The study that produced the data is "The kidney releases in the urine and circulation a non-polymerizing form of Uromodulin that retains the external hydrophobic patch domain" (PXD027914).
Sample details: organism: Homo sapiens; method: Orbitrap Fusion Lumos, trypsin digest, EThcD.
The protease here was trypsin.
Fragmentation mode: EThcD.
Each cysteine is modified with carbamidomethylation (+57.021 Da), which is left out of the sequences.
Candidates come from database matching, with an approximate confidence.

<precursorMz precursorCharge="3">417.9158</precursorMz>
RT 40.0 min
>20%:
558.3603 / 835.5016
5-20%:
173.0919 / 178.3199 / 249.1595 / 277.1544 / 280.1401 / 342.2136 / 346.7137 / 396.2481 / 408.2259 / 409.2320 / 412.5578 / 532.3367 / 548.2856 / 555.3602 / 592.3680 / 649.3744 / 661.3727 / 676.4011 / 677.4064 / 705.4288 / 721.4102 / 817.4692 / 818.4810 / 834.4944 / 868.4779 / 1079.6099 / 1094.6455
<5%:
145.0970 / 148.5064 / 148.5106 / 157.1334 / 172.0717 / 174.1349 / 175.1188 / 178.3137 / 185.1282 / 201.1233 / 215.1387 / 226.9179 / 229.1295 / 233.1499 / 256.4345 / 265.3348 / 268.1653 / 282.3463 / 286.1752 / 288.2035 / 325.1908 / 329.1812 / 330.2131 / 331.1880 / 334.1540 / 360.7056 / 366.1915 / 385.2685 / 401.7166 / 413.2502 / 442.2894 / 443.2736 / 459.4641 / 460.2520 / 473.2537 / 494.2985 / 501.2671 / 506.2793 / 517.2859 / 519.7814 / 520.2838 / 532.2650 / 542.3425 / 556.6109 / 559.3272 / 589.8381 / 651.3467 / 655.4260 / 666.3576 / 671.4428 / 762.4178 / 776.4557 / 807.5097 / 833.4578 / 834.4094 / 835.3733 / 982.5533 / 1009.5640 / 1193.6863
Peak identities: c1 = 174.13, y1 = 175.12, y2 = 288.20, z3 = 385.27, z4 = 532.34, c5 = 592.37, z5 = 661.37, c6 = 721.41, c7 = 868.48, y8 = 982.55, z9 = 1079.61, c9 = 1094.65
Peptide: RIPAHEFLLR - confident, 99%
Modifications: none; Molecular formula: C58H94N18O13; Theoretical neutral mass: 1250.7248 Da; Intensity explained: 13%; Bonds covered: 7 of 9; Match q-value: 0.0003; Stretches of unproven order: P3-H5